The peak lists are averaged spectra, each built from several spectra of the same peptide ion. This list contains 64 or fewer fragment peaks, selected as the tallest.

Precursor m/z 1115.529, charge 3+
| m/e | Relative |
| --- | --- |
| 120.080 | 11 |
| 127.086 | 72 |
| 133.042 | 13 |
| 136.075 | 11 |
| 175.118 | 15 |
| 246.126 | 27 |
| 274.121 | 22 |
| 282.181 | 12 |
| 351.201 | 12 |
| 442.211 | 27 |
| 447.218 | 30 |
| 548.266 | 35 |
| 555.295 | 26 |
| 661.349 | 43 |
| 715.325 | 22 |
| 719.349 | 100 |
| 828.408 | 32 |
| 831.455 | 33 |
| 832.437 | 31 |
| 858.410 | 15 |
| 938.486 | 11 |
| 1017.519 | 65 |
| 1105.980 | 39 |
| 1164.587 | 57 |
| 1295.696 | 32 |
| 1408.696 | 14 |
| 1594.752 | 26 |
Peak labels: y(4) 447.218, y(5) 548.266, y(6) 661.349, y(8) 831.455, y(10) 1017.519, y(11) 1164.587, b(2) 274.121, b(4) 442.211, b(5) 555.295, b(6) 715.325, b(7) 828.408, a(1) 133.042, a(2) 246.126, internal LPA 282.181, imm F 120.080, imm Y 136.075
Top candidate: C[Carbamidomethyl]LPALC[Carbamidomethyl]LPAGGFATSYSGGGGWFGEGILTGNEK
Assignment confidence: strong, 90%
Modifications: carbamidomethylation on C1 and carbamidomethylation on C6; Molecular formula: C149H222N38O46S2; Matched intensity: 56%; Bond coverage: 11 of 32; Protein's organism: Homo sapiens

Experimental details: Origin (species): Homo sapiens. Fragmented using HCD.